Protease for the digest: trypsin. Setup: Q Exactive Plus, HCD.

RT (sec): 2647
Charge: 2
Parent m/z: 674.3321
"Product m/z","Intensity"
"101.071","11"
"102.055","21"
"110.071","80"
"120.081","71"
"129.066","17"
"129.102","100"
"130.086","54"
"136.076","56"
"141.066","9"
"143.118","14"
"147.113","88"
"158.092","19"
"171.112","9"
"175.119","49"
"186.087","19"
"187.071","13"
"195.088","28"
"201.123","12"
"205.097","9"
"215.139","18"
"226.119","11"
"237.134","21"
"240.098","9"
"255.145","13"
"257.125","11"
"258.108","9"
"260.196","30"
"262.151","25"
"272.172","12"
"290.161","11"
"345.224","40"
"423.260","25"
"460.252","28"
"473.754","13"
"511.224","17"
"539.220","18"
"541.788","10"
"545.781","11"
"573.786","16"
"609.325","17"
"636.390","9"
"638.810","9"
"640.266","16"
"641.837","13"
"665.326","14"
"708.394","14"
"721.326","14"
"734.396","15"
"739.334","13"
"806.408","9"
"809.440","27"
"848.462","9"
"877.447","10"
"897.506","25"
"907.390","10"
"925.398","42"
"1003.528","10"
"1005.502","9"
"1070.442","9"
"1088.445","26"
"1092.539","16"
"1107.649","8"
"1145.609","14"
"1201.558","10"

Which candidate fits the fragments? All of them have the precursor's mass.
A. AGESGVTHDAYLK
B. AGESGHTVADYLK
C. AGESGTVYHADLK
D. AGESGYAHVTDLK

Choice B (AGESGHTVADYLK). Ion types: b and y; matched: 14 for A, 18 for B, 10 for C and 10 for D.

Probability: 0.99
Assignments: y1 147.113, y2 260.196, y3 423.260, y5 609.325, y6 708.394, y7 809.440, y8^2 473.754, y9 1003.528, y10^2 545.781, y12^2 638.810, b2 129.066, b3 258.108, b6 539.220, b7 640.266, b8 739.334, b10 925.398, b11 1088.445, b12 1201.558, y1-H2O 129.102, y1-NH3 130.086, b3-H2O 240.098, b8-H2O 721.326, b10-H2O 907.390, b11-H2O 1070.442, a2 101.071, a6 511.224, parent-H2O^2 665.326, internal VA-CO 143.118, internal VA 171.112, internal GE 187.071, internal GH 195.088, internal TV 201.123, E immonium 102.055, H immonium 110.071, Y immonium 136.076